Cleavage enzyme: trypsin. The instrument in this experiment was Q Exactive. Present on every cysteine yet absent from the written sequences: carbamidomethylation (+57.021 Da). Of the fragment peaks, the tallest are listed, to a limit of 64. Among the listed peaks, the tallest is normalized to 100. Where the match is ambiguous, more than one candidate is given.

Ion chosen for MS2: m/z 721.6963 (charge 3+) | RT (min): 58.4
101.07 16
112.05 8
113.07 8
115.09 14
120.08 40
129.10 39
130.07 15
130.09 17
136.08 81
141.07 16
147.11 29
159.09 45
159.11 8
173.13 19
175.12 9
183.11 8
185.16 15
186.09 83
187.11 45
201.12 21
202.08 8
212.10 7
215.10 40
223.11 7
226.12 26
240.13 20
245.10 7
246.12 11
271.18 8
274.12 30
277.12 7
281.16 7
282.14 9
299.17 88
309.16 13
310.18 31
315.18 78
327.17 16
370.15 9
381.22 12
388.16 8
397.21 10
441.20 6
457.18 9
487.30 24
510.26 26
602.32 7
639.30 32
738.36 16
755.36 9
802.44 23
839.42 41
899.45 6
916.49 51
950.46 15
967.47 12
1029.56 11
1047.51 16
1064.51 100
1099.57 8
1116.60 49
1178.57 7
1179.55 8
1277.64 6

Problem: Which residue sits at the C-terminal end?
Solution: It is lysine (K).

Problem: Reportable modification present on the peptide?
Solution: No, none.

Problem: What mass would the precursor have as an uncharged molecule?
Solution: 2162.067 Da [(m/z − 1.00728) × 3].

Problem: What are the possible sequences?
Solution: NAILSWNSVNPQTVEEAYK
Conf.: 0.99

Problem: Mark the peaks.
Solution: 101.07 immonium Q, 129.10 y1-H2O, 130.09 y1-NH3, 136.08 immonium Y, 147.11 y1, 159.09 immonium W, 159.11 internal-SV-CO, 173.13 internal-LS-CO, 183.11 internal-LS-H2O, 186.09 b2, 187.11 internal-SV, 201.12 internal-LS, 202.08 internal-NS, 212.10 internal-NP, 226.12 internal-PQ, 246.12 internal-SW-CO, 271.18 a3, 274.12 internal-SW, 281.16 b3-H2O, 282.14 b3-NH3, 299.17 b3, 309.16 internal-PQT-H2O, 310.18 y2, 327.17 internal-PQT, 370.15 internal-SWN-H2O, 381.22 y3, 388.16 internal-SWN, 510.26 y4, 639.30 y5, 738.36 y6, 839.42 y7, 950.46 y8-NH3, 967.47 y8, 1047.51 y9-NH3, 1064.51 y9, 1099.57 b10, 1178.57 y10, 1277.64 y11
Probably co-isolated: DVISINSLDNVVR [z=2] - 175.12 y1, 215.10 b2, 487.30 y4, 802.44 y7, 916.49 y8, 1116.60 y10